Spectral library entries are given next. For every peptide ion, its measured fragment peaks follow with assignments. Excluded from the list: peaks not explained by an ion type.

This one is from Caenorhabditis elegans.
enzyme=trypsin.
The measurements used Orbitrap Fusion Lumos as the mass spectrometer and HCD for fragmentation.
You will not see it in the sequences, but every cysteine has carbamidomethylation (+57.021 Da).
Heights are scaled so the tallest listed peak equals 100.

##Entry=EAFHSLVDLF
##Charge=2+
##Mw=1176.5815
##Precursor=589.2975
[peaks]
110.071 ... 6 imm H
120.081 ... 28 imm F
166.087 ... 56 y1
173.129 ... 7 internal-SL-CO
183.113 ... 6 internal-SL-H2O
187.109 ... 6 internal-VD-CO
201.124 ... 24 internal-SL
215.104 ... 14 internal-VD
229.118 ... 10 internal-DL
279.171 ... 11 y2
485.215 ... 11 b4
554.236 ... 20 b5-H2O
572.249 ... 22 b5
667.326 ... 39 b6-H2O
685.332 ... 27 b6
766.384 ... 11 b7-H2O
784.401 ... 21 b7
881.418 ... 39 b8-H2O
899.429 ... 100 b8
1012.511 ... 14 b9
Chance of being right: 99%

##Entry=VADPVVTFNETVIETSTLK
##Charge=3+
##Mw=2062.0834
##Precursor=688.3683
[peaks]
120.081 ... 41 imm F
143.118 ... 21 a2
169.133 ... 13 internal-PV-CO
171.113 ... 18 b2
173.129 ... 10 internal-VT-CO
187.145 ... 9 internal-TL-CO
197.129 ... 20 internal-PV
201.123 ... 11 internal-VT
215.139 ... 21 internal-TL
262.118 ... 11 internal-FN
286.140 ... 17 b3
296.198 ... 18 internal-PVV
312.156 ... 19 internal-DPV
448.277 ... 16 y4
482.264 ... 19 b5
549.325 ... 15 y5
581.328 ... 32 b6
660.359 ... 15 y6-H2O
678.368 ... 53 y6
682.370 ... 14 b7
791.452 ... 100 y7
829.453 ... 12 b8
890.516 ... 45 y8
991.568 ... 36 y9
1120.620 ... 11 y10
1155.573 ... 12 b11-H2O
1234.661 ... 22 y11
Chance of being right: 99%

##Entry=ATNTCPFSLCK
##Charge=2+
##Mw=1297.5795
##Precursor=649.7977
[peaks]
129.103 ... 8 y1-H2O
130.087 ... 5 y1-NH3
133.043 ... 6 imm C(cam)
145.098 ... 8 a2
147.114 ... 11 y1
173.093 ... 13 b2
198.088 ... 6 internal-TN-H2O
216.099 ... 19 internal-TN
262.089 ... 6 internal-TC
269.128 ... 10 b3-H2O
307.145 ... 26 y2
332.160 ... 7 internal-PFS
370.174 ... 8 b4-H2O
388.188 ... 10 b4
420.228 ... 10 y3
456.211 ... 7 y7++
507.262 ... 22 y4
605.278 ... 12 y10-H2O++
751.385 ... 100 y6
911.421 ... 30 y7
1012.468 ... 24 y8
1126.510 ... 16 y9
Chance of being right: 99%

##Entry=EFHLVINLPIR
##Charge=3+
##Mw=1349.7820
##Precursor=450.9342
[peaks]
120.081 ... 6 imm F
175.120 ... 29 y1
183.149 ... 6 internal-LP-CO
193.133 ... 16 y3++
211.146 ... 5 internal-LP
228.136 ... 6 internal-IN
251.150 ... 5 internal-HL
285.136 ... 7 internal-FH
288.204 ... 17 y2
367.248 ... 5 y3-H2O
368.232 ... 14 y3-NH3
385.258 ... 100 y3
396.169 ... 15 b3-H2O
414.180 ... 31 b3
498.342 ... 18 y4
509.253 ... 22 b4-H2O
527.265 ... 37 b4
608.323 ... 13 b5-H2O
612.389 ... 19 y5
626.334 ... 29 b5
739.415 ... 11 b6
853.459 ... 11 b7
Chance of being right: 99%

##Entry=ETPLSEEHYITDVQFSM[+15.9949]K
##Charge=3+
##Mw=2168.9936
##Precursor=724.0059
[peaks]
110.072 ... 27 imm H
129.103 ... 45 y1-H2O
136.076 ... 52 imm Y
147.113 ... 34 y1
203.104 ... 43 a2
213.088 ... 28 b2-H2O
231.098 ... 37 b2
310.143 ... 37 b3-H2O
317.183 ... 23 y3-CH4SO
381.180 ... 30 y3
483.185 ... 24 internal-SEEH
528.253 ... 30 y4
639.291 ... 24 b6-H2O
693.327 ... 87 internal-PLSEEH
755.377 ... 21 y6
856.391 ... 60 y14-H2O++
865.399 ... 77 y14++
907.455 ... 74 y8-CH4SO
938.463 ... 50 y16-CH4SO++
938.971 ... 65 y16-CH4SO++ iso1
970.469 ... 39 y16++
970.969 ... 59 y16++ iso1
971.457 ... 100 y8
1084.534 ... 32 y9
1247.607 ... 30 y10
Chance of being right: 99%